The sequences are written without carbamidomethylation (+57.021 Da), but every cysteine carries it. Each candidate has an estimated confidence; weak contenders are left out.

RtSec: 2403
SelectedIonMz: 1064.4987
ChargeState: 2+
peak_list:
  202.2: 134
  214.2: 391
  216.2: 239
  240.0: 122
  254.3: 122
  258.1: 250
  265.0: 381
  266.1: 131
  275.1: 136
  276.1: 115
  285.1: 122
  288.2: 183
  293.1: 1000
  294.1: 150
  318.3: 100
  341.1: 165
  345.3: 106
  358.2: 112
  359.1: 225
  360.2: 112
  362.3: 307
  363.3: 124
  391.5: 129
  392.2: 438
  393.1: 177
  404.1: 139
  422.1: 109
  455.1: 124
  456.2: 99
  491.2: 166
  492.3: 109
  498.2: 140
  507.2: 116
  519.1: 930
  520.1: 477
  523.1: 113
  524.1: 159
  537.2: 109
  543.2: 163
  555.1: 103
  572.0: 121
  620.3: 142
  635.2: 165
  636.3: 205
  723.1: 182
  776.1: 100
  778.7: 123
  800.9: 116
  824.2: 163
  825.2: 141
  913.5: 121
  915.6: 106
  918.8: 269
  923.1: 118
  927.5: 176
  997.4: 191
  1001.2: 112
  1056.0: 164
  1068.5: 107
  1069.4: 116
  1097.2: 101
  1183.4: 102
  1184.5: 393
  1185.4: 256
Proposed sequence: TTNSSSPVGLSSSVTGFPCDK
Posterior probability: 99%
PTMs: only the fixed ones
Elemental formula: C88H142N24O35S
Theoretical neutral mass: 2126.9790 Da
Error: +1.8 ppm
Share of listed intensity explained: 20%
Taxon: Bacillus subtilis
Precursor neutral mass: 2126.983 Da
Order taken from the database: T1-S4, S6-L10, S12-V14, G16-F17, C19-K21
What each peak is: y4 (519.1) | y11 (1184.5) | y11 iso1 (1185.4) | y6 (723.1) | b5 (491.2) | y7 (824.2) | b4 (404.1) | y3 (422.1) | y10 (1097.2)

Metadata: Sample species: Bacillus subtilis subsp. subtilis NCIB 3610 = ATCC 6051 = DSM 10. The sample: strain: NCIB 3610; material: pellicle biofilm cells; time: 28 h. Proteins were cut into peptides with trypsin. Fragmentation = HCD. Fragment tolerance: 0.5 m/z.